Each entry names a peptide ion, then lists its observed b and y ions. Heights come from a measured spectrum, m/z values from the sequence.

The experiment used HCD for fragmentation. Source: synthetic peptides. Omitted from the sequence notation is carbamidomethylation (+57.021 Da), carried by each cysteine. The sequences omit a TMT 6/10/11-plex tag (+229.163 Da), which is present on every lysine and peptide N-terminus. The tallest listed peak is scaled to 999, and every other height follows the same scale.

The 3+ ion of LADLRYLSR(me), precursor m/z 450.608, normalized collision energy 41
189.135 (370)(y_1)  276.167 (140)(y_2)  343.254 (270)(b_1)  354.711 (70)(y_5 2+)
389.251 (200)(y_3)  399.755 (50)(b_5 2+)  411.253 (999)(y_6 2+)  414.291 (260)(b_2)
468.767 (10)(y_7 2+)  504.285 (20)(y_8 2+)  529.318 (809)(b_3)  552.314 (440)(y_4)
642.402 (30)(b_4)

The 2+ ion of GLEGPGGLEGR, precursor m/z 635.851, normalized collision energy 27
175.119 (110)(y_1)  232.140 (999)(y_2)  287.192 (130)(b_1)  400.276 (290)(b_2)
529.318 (979)(b_3)  586.340 (240)(b_4)  685.363 (170)(y_7)  740.414 (100)(b_6)
742.384 (809)(y_8)  797.435 (260)(b_7)  871.427 (220)(y_9)  910.520 (270)(b_8)
1039.562 (829)(b_9)  1096.584 (80)(b_10)

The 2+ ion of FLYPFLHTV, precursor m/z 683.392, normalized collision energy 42
110.071 (999)(imm(H))  219.134 (30)(y_2)  356.193 (60)(y_3)  377.239 (350)(b_1)
490.323 (569)(b_2)  653.386 (819)(b_3)  750.439 (60)(b_4)  897.507 (220)(b_5)
1010.591 (50)(b_6)

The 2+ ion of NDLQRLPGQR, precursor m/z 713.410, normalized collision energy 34
175.119 (749)(y_1)  303.178 (100)(y_2)  344.213 (150)(b_1)  428.746 (60)(b_5 2+)
457.252 (440)(y_4)  459.240 (809)(b_2)  484.293 (999)(y_8 2+)  485.288 (70)(b_6 2+)
541.807 (120)(y_9 2+)  570.336 (240)(y_5)  572.324 (110)(b_3)  626.354 (300)(b_9 2+)
700.383 (100)(b_4)  726.437 (60)(y_6)  856.484 (220)(b_5)  967.580 (310)(y_8)
969.568 (200)(b_6)  1251.701 (260)(b_9)

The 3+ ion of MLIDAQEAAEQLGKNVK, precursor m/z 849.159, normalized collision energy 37
361.211 (679)(b_1)  376.276 (490)(y_1)  473.826 (60)(y_4 2+)  474.295 (719)(b_2)
502.337 (250)(y_5 2+)  558.879 (170)(y_6 2+)  587.379 (430)(b_3)  589.387 (280)(y_3)
622.908 (260)(y_7 2+)  687.429 (130)(y_8 2+)  702.406 (999)(b_4)  722.948 (150)(y_9 2+)
758.467 (240)(y_10 2+)  773.443 (260)(b_5)  822.988 (110)(y_11 2+)  887.017 (90)(y_12 2+)
901.501 (240)(b_6)  922.536 (380)(y_13 2+)  946.645 (60)(y_4)  979.045 (80)(b_14 2+)
980.049 (190)(y_14 2+)  1003.666 (310)(y_5)  1030.544 (220)(b_7)  1036.067 (120)(b_15 2+)
1036.591 (210)(y_15 2+)  1085.601 (70)(b_16 2+)  1093.133 (90)(y_16 2+)  1101.581 (130)(b_8)
1116.750 (140)(y_6)  1172.618 (100)(b_9)  1244.809 (50)(y_7)  1301.661 (80)(b_10)
1373.852 (50)(y_8)  1429.719 (40)(b_11)  1444.889 (40)(y_9)  1515.926 (20)(y_10)

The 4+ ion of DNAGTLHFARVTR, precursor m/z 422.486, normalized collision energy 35
175.119 (150)(y_1)  276.167 (30)(y_2)  296.172 (260)(y_7 3+)  301.690 (50)(y_5 2+)
333.866 (30)(y_8 3+)  345.197 (310)(b_1)  367.549 (20)(y_9 3+)  375.224 (490)(y_6 2+)
386.556 (20)(y_10 3+)  443.754 (999)(y_7 2+)  459.240 (869)(b_2)  500.296 (380)(y_8 2+)
530.277 (130)(b_3)  550.820 (200)(y_9 2+)  579.331 (270)(y_10 2+)  587.299 (220)(b_4)
602.373 (20)(y_5)  614.849 (20)(y_11 2+)  688.346 (100)(b_5)  749.442 (20)(y_6)
801.430 (20)(b_6)

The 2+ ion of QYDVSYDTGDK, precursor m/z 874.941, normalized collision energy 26
358.229 (350)(b_1)  376.276 (999)(y_1)  491.303 (30)(y_2)  521.292 (160)(b_2)
548.324 (90)(y_3)  636.319 (819)(b_3)  649.372 (669)(y_4)  735.387 (290)(b_4)
764.399 (140)(y_5)  822.419 (120)(b_5)  927.462 (100)(y_6)  985.483 (90)(b_6)
1014.494 (350)(y_7)  1100.510 (539)(b_7)  1113.562 (579)(y_8)  1201.557 (50)(b_8)
1228.589 (170)(y_9)  1373.606 (609)(b_10)  1391.653 (330)(y_10)

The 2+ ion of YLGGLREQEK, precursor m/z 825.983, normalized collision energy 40
376.276 (819)(y_1)  393.234 (999)(b_1)  505.318 (250)(y_2)  506.318 (440)(b_2)
544.817 (60)(y_7 2+)  563.339 (220)(b_3)  573.327 (90)(y_8 2+)  573.827 (80)(b_8 2+)
620.361 (370)(b_4)  629.869 (110)(y_9 2+)  633.377 (240)(y_3)  638.348 (100)(b_9 2+)
733.445 (280)(b_5)  762.419 (370)(y_4)  889.546 (190)(b_6)  1018.588 (110)(b_7)
1145.648 (260)(y_8)  1146.647 (120)(b_8)  1258.732 (390)(y_9)  1275.689 (240)(b_9)

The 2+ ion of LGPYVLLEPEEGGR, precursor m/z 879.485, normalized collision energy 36
175.119 (130)(y_1)  289.162 (340)(y_3)  343.254 (639)(b_1)  400.276 (370)(b_2)
418.204 (280)(y_4)  497.328 (20)(b_3)  644.300 (999)(y_6)  660.392 (260)(b_4)
759.460 (440)(b_5)  773.342 (140)(y_7)  872.544 (440)(b_6)  886.427 (200)(y_8)
985.628 (280)(b_7)  999.511 (360)(y_9)  1098.579 (150)(y_10)  1114.671 (599)(b_8)
1261.642 (60)(y_11)  1340.766 (70)(b_10)  1358.695 (370)(y_12)  1415.717 (769)(y_13)
1469.809 (40)(b_11)  1583.852 (50)(b_13)

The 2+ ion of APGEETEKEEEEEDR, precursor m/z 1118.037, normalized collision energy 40
175.119 (739)(y_1)  290.146 (320)(y_2)  301.207 (999)(b_1)  419.188 (180)(y_3)
455.282 (70)(b_3)  548.231 (250)(y_4)  584.324 (90)(b_4)  677.274 (220)(y_5)
713.367 (110)(b_5)  715.382 (50)(b_9 2+)  806.316 (180)(y_6)  844.425 (60)(b_11 2+)
943.457 (110)(b_7)  967.937 (330)(y_14 2+)  1030.981 (90)(b_14 2+)  1292.617 (180)(y_8)
1934.866 (80)(y_14)

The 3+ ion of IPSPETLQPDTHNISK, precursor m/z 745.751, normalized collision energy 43
343.254 (999)(b_1)  376.276 (360)(y_1)  414.250 (110)(y_5 2+)  440.307 (50)(b_2)
463.308 (819)(y_2)  464.774 (30)(y_6 2+)  527.339 (470)(b_3)  570.814 (60)(y_8 2+)
576.392 (400)(y_3)  690.435 (539)(y_4)  753.434 (280)(b_5)  827.494 (130)(y_5)
854.482 (280)(b_6)  928.541 (70)(y_6)  967.566 (80)(b_7)  1043.568 (20)(y_7)
1095.625 (70)(b_8)  1140.621 (120)(y_8)

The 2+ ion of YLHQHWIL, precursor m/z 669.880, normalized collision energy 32
245.186 (20)(y_2)  386.221 (140)(b_4 2+)  393.234 (50)(b_1)  431.265 (20)(y_3)
454.751 (999)(b_5 2+)  506.318 (100)(b_2)  547.790 (639)(b_6 2+)  568.324 (60)(y_4)
604.332 (370)(b_7 2+)  643.377 (240)(b_3)  696.383 (10)(y_5)  771.435 (450)(b_4)
908.494 (160)(b_5)

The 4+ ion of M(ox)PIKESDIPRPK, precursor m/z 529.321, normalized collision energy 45
237.168 (40)(y_2 2+)  315.218 (40)(y_3 2+)  363.745 (160)(y_4 2+)  376.276 (180)(y_1)
377.206 (50)(b_1)  420.287 (999)(y_5 2+)  472.804 (10)(b_4 2+)  473.328 (829)(y_2)
477.800 (30)(y_6 2+)  509.980 (20)(y_9 3+)  521.316 (90)(y_7 2+)  537.325 (10)(b_5 2+)
547.675 (10)(y_10 3+)  580.026 (180)(y_11 3+)  585.838 (40)(y_8 2+)  638.355 (40)(b_7 2+)
726.482 (100)(y_4)  764.467 (10)(y_9 2+)  839.566 (90)(y_5)  869.535 (90)(y_11 2+)
954.593 (10)(y_6)  1041.625 (50)(y_7)  1170.668 (60)(y_8)

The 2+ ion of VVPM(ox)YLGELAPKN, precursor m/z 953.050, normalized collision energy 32
329.239 (410)(b_1)  428.307 (999)(b_2)  587.371 (639)(y_3)  658.409 (150)(y_4)
672.395 (40)(b_4)  739.400 (100)(y_11 2+)  771.493 (110)(y_5)  788.934 (30)(y_12 2+)
835.459 (40)(b_5)  887.023 (110)(b_12 2+)  900.535 (40)(y_6)  948.543 (60)(b_6)
957.557 (130)(y_7)  1134.607 (30)(b_8)  1233.704 (40)(y_9)  1247.691 (30)(b_9)
1318.728 (60)(b_10)  1477.792 (100)(y_11)